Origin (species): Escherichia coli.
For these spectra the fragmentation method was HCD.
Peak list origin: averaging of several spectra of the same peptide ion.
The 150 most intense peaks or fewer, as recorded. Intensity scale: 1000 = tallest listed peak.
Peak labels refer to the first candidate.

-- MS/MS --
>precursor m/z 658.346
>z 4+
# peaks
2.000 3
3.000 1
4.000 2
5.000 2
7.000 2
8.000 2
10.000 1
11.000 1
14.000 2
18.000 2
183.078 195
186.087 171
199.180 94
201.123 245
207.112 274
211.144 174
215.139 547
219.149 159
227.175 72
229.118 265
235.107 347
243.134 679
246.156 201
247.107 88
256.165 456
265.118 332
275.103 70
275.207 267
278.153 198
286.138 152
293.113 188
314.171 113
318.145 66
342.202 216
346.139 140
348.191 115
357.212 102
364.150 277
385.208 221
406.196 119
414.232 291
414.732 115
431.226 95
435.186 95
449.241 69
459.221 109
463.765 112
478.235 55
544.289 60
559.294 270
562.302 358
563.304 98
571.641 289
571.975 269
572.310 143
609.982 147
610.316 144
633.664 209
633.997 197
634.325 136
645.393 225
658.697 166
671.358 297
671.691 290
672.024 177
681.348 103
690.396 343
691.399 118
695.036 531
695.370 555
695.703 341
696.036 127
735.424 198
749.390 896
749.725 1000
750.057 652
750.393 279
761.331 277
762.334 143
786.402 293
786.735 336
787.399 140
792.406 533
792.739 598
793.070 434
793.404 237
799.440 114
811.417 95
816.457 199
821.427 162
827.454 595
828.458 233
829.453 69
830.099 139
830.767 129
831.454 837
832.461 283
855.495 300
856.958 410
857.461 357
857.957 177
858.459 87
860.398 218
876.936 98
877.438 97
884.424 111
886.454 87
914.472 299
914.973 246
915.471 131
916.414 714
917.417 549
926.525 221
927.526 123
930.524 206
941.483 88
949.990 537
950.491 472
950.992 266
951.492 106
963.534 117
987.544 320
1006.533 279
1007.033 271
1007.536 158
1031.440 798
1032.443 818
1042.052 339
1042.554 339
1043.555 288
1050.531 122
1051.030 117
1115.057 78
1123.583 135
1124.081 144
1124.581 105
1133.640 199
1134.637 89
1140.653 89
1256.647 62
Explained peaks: 278.153 y2 +MK, 562.302 y5 +GNI, 690.396 y6 +K, 827.454 y7 +H, 414.232 y7^2, 926.525 y8 +V, 463.765 y8^2, 1140.653 y10 +TL, 799.440 y14^2, 856.958 y15^2 +D, 571.641 y15^3, 914.472 y16^2 +N(deam), 609.982 y16^3, 949.990 y17^2 +A, 633.664 y17^3, 1006.533 y18^2 +I, 671.358 y18^3, 1042.052 y19^2 +A, 695.036 y19^3, 1123.583 y20^2 +Y, 749.390 y20^3, 792.406 y21^3 +E, 830.099 y22^3 +I, 256.165 b3 +AAI, 385.208 b4 +E, 941.483 y17-NH3^2, 357.212 a4, 314.171 internal-AIE, 346.139 internal-EYA-H2O, 348.191 internal-YAI, 364.150 internal-EYA, 406.196 internal-IEY, 414.732 y7^2+i, 563.304 y5+i, 571.975 y15^3+i, 572.310 y15^3+2i, 610.316 y16^3+i, 633.997 y17^3+i, 634.325 y17^3+2i, 671.691 y18^3+i, 672.024 y18^3+2i, 691.399 y6+i, 695.370 y19^3+i, 695.703 y19^3+2i, 696.036 y19^3+3i, 749.725 y20^3+i, 750.057 y20^3+2i, 750.393 y20^3+3i, 792.739 y21^3+i, 793.070 y21^3+2i, 793.404 y21^3+3i, 828.458 y7+i, 829.453 y7+2i, 857.461 y15^2+i, 857.957 y15^2+2i, 858.459 y15^2+3i, 914.973 y16^2+i, 915.471 y16^2+2i, 927.526 y8+i, 950.491 y17^2+i, 950.992 y17^2+2i, 951.492 y17^2+3i, 1007.033 y18^2+i, 1007.536 y18^2+2i, 1042.554 y19^2+i, 1124.081 y20^2+i, 1124.581 y20^2+2i
Suggested sequence: AAIEYAIAN(deam)DRDSVTLVHKGNIMK
Estimated confidence: 99%
Chemical formula: C114H188N32O37S
Protein match: Isocitrate dehydrogenase [NADP] (icd, P08200)
Taxon: Escherichia coli
Order not shown by the fragments: R11-V14, T15-L16, G20-I22, M23-K24